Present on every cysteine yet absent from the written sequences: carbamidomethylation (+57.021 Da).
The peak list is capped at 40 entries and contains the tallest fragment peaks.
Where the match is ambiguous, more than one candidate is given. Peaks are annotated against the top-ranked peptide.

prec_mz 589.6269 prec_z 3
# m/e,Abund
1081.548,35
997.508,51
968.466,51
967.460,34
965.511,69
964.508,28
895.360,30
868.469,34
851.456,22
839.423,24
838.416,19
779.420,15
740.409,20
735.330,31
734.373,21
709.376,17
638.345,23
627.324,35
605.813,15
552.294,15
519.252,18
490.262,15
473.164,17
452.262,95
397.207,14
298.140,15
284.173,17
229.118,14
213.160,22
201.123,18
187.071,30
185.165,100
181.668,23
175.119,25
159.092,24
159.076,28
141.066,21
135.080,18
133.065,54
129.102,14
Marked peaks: a2+ = 159.076, y1+ = 175.119, b2+ = 187.071, y10++ = 605.813, y5+ = 627.324, y13++ = 734.373, y6+ = 740.409, y7+ = 868.469, y8+ = 997.508
Possible peptides:
- GEIDAANVEQISEHVR, 0.99
Precursor mass error: -0.4 ppm; Explained intensity: 22%; Cleavages seen: 8 of 15; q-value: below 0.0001; Protein: Osmosensory protein A (OprA, O33361); Residues: 45-60; Order taken from the database: G1-E2, D4-A6, N7-V8, S12-V15
Likely interfering peptide: VLNDDGAIEEAWPAHK [z=3] - b2+ = 213.160, y2+ = 284.173, y4+ = 452.262, y5+ = 638.345, y6+ = 709.376, y8+ = 967.460

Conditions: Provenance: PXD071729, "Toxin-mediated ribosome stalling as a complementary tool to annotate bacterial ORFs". Source organism: Mycobacterium tuberculosis H37Rv. Cleaved with trypsin. Recorded on Orbitrap Eclipse.